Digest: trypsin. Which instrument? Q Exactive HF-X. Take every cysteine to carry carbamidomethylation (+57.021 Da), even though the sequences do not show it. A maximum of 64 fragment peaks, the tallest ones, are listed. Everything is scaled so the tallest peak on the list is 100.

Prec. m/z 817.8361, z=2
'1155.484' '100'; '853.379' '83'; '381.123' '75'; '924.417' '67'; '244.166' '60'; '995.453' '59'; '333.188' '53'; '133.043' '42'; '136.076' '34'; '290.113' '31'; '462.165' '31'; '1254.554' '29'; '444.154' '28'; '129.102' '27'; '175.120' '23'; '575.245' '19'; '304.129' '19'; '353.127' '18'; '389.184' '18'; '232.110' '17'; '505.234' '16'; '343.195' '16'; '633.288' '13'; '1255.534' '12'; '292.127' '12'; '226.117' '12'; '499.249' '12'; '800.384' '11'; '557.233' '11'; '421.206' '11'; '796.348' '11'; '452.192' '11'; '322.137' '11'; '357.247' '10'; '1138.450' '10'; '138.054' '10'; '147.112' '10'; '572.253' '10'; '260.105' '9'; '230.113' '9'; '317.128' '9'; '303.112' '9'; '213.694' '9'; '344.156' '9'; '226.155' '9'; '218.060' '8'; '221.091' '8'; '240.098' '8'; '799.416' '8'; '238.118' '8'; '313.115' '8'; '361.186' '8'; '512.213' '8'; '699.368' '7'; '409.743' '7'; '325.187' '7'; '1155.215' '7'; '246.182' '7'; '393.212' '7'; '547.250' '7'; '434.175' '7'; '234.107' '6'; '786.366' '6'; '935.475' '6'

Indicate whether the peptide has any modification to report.
No, there is none to report.

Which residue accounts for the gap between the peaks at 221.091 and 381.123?
The residue mass of cysteine (C) with carbamidomethylation is 160.031, which matches the gap of 160.032.

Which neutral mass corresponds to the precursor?
1633.658 Da, which is the difference m/z − 1.00728 multiplied by 2.

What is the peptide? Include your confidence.
- YGCVCAAGYQGDGTR, probability 0.99

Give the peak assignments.
imm(C(cam)) at 133.043, imm(Y) at 136.076, y1 at 175.120, int. GC at 218.060, b2 at 221.091, int. CV-CO at 232.110, int. CV at 260.105, int. YQ at 292.127, int. CAA at 303.112, int. GCV at 317.128, y3 at 333.188, a3 at 353.127, b3 at 381.123, y5 at 505.234, y6 at 633.288, y8 at 853.379, y9 at 924.417, y10 at 995.453, y11-NH3 at 1138.450, y11 at 1155.484, y12 at 1254.554

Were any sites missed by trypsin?
No.